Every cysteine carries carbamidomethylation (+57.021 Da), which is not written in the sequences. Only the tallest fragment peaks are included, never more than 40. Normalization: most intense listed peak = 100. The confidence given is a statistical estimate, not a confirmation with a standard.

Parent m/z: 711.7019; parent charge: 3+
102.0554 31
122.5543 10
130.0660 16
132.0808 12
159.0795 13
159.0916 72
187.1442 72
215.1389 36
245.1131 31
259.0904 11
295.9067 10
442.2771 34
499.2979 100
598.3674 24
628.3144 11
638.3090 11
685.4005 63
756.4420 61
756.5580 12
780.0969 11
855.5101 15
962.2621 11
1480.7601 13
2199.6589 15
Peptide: TLSSWATSSVEEVASVGPGIR 90%
Modified residues: none
Theoretical neutral mass: 2132.0750 Da
Precursor mass error: +4.2 ppm
Explained intensity: 76%
Bond coverage: 7 of 20
Labelled peaks: y(4) = 442.2771, y(5) = 499.2979, y(6) = 598.3674, y(7) = 685.4005, y(8) = 756.4420, y(9) = 855.5101, b(2) = 215.1389, b(6)-H2O = 628.3144, a(2) = 187.1442, int. EE = 259.0904, imm E = 102.0554, imm W = 159.0916

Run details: Sample species: Physcomitrium patens. Sample conditions: material: protonema; treatment: high light; time: 1 h; mixed genotypes: wild type background (plastid roGFP2 sensor line) and gr1 knockout. Proteolytic enzyme: trypsin. Mass spectrometer: Q Exactive. Fragmentation method: HCD.